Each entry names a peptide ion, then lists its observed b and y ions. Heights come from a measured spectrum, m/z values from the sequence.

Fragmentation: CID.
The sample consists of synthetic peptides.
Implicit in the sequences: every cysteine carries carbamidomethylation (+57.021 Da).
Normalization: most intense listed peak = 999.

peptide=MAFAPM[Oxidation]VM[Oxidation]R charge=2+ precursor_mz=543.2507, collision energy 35
175.119; 40 "y1"
203.085; 80 "b2"
322.154; 30 "y2"
333.159; 230 "y5++"
350.153; 320 "b3"
368.678; 40 "y6++"
421.190; 350 "b4"
442.212; 589 "y7++"
477.730; 60 "y8++"
518.243; 10 "b5"
665.279; 999 "b6"
736.348; 300 "y6"
764.347; 20 "b7"
883.416; 150 "y7"
911.382; 30 "b8"
954.454; 40 "y8"

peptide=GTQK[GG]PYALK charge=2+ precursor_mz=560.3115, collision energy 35
260.197; 70 "y2"
287.135; 20 "b3"
331.234; 70 "y3"
417.248; 20 "y6++"
481.277; 360 "y7++"
494.297; 250 "y4"
529.273; 370 "b4"
531.801; 130 "y8++"
591.350; 999 "y5"
789.389; 50 "b6"
833.488; 370 "y6"
860.426; 80 "b7"
961.547; 50 "y7"
973.510; 170 "b8"

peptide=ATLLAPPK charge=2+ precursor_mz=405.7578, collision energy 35
147.113; 20 "y1"
173.092; 280 "b2"
244.166; 60 "y2"
286.176; 130 "b3"
319.715; 420 "y6++"
341.218; 949 "y3"
370.239; 80 "y7++"
399.260; 140 "b4"
412.255; 480 "y4"
470.297; 599 "b5"
525.340; 639 "y5"
567.350; 30 "b6"
638.424; 999 "y6"
664.403; 20 "b7"
739.471; 20 "y7"

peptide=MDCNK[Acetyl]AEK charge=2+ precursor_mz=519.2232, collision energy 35
147.113; 30 "y1"
247.075; 120 "b2"
259.153; 20 "y4++"
276.155; 190 "y2"
316.174; 30 "y5++"
346.131; 10 "b5++"
347.193; 270 "y3"
381.649; 100 "b6++"
396.189; 180 "y6++"
407.105; 200 "b3"
446.170; 90 "b7++"
453.703; 689 "y7++"
631.341; 549 "y5"
691.254; 70 "b5"
762.291; 80 "b6"
791.372; 230 "y6"
891.333; 210 "b7"
906.399; 999 "y7"

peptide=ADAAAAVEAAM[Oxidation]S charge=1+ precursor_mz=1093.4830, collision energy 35
329.146; 10 "b4"
395.159; 10 "y4"
471.220; 30 "b6"
524.202; 60 "y5"
570.288; 70 "b7"
623.271; 70 "y6"
694.308; 70 "y7"
699.331; 250 "b8"
765.345; 40 "y8"
770.368; 390 "b9"
836.382; 30 "y9"
841.405; 490 "b10"
988.440; 999 "b11"
1022.446; 10 "y11"

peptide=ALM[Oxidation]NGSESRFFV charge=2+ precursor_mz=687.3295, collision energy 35
265.155; 110 "y2"
332.164; 40 "b3"
412.223; 50 "y3"
446.207; 30 "b4"
481.722; 50 "b9++"
503.228; 40 "b5"
555.256; 280 "b10++"
568.324; 70 "y4"
590.260; 20 "b6"
595.269; 270 "y10++"
628.790; 999 "b11++"
651.811; 30 "y11++"
655.356; 220 "y5"
719.303; 30 "b7"
784.399; 90 "y6"
806.335; 20 "b8"
871.431; 80 "y7"
928.452; 100 "y8"
962.436; 150 "b9"
1042.495; 170 "y9"
1109.504; 220 "b10"
1189.531; 30 "y10"

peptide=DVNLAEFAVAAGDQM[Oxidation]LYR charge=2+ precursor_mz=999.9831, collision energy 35
338.182; 60 "y2"
451.266; 40 "y3"
513.267; 20 "b5"
598.302; 70 "y4"
642.309; 30 "b6"
726.360; 100 "y5"
789.378; 40 "b7"
835.914; 10 "y15++"
841.387; 220 "y6"
860.415; 180 "b8"
898.409; 999 "y7"
942.470; 130 "y17++"
959.483; 380 "b9"
969.446; 619 "y8"
1030.520; 290 "b10"
1040.483; 629 "y9"
1101.557; 500 "b11"
1139.551; 200 "y10"
1158.579; 130 "b12"
1210.589; 110 "y11"
1273.606; 20 "b13"
1357.657; 70 "y12"
1401.664; 30 "b14"
1486.699; 30 "y13"
1548.700; 30 "b15"
1557.737; 20 "y14"
1661.784; 60 "b16"
1824.847; 80 "b17"

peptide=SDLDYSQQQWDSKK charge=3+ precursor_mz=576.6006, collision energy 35
203.066; 60 "b2"
316.150; 30 "b3"
431.177; 40 "b4"
524.265; 10 "y8++"
567.781; 140 "y9++"
594.241; 10 "b5"
649.312; 330 "y10++"
706.826; 480 "y11++"
763.368; 999 "y12++"
820.881; 60 "y13++"

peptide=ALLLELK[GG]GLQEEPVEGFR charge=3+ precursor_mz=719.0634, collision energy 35
298.213; 100 "b3"
322.187; 10 "y2"
352.690; 260 "y6++"
379.209; 90 "y3"
411.297; 100 "b4"
417.211; 40 "y7++"
481.733; 40 "y8++"
508.251; 120 "y4"
533.337; 20 "b9++"
540.339; 180 "b5"
545.762; 260 "y9++"
597.366; 100 "b10++"
602.304; 180 "y10++"
607.320; 40 "y5"
630.815; 819 "y11++"
653.423; 340 "b6"
661.888; 160 "b11++"
704.373; 999 "y6"
751.884; 380 "y12++"
774.935; 30 "b13++"
808.426; 240 "y13++"
824.469; 20 "b14++"
833.415; 170 "y7"
872.947; 370 "y14++"
888.991; 60 "b15++"
895.561; 579 "b7"
917.501; 20 "b16++"
929.489; 220 "y15++"
952.583; 110 "b8"
962.458; 200 "y8"
986.031; 470 "y16++"
991.036; 20 "b17++"
1042.573; 10 "y17++"
1065.667; 140 "b9"
1090.516; 40 "y9"
1193.725; 50 "b10"
1260.622; 20 "y11"
1322.768; 20 "b11"
1451.810; 60 "b12"

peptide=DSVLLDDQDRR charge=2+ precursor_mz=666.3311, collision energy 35
302.135; 80 "b3"
331.220; 280 "y2"
345.170; 60 "y5++"
402.683; 10 "y6++"
415.219; 70 "b4"
446.247; 10 "y3"
515.767; 20 "y8++"
528.303; 70 "b5"
565.302; 40 "y9++"
574.306; 140 "y4"
579.275; 20 "b10++"
608.818; 999 "y10++"
643.330; 130 "b6"
689.333; 140 "y5"
758.357; 40 "b7"
804.359; 60 "y6"
886.415; 20 "b8"
1001.442; 90 "b9"
1157.543; 30 "b10"

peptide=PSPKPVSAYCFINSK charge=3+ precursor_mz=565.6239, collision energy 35
174.598; 11 "y3++"
185.092; 75 "b2"
205.624; 11 "b4++"
234.145; 21 "y2"
254.150; 11 "b5++"
282.145; 54 "b3"
304.674; 21 "y5++"
347.200; 21 "b7++"
348.188; 64 "y3"
382.719; 75 "b8++"
384.689; 161 "y6++"
410.240; 32 "b4"
461.272; 150 "y4"
464.250; 193 "b9++"
466.221; 193 "y7++"
501.739; 86 "y8++"
507.293; 215 "b5"
544.266; 687 "b10++"
545.255; 537 "y9++"
606.361; 64 "b6"
608.340; 183 "y5"
617.800; 54 "b11++"
643.316; 21 "y11++"
674.342; 140 "b12++"
693.393; 43 "b7"
707.363; 64 "y12++"
731.363; 64 "b13++"
755.890; 999 "y13++"
764.430; 107 "b8"
768.371; 279 "y6"
774.879; 204 "b14++"
799.406; 140 "y14++"
927.493; 97 "b9"
931.434; 43 "y7"
1002.471; 43 "y8"
1089.503; 21 "y9"
1285.625; 32 "y11"

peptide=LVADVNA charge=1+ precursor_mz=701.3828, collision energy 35
204.098; 20 "y2"
213.160; 30 "b2"
284.197; 20 "b3"
303.166; 40 "y3"
399.224; 400 "b4"
418.193; 40 "y4"
489.230; 190 "y5"
498.292; 999 "b5"
612.335; 440 "b6"

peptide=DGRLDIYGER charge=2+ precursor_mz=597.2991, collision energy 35
175.119; 20 "y1"
329.157; 20 "b3"
361.183; 20 "y3"
442.241; 50 "b4"
511.275; 10 "y8++"
524.246; 40 "y4"
539.786; 999 "y9++"
557.268; 200 "b5"
637.330; 200 "y5"
670.352; 30 "b6"
752.357; 60 "y6"
833.415; 30 "b7"
865.441; 50 "y7"
890.437; 20 "b8"
1019.479; 90 "b9"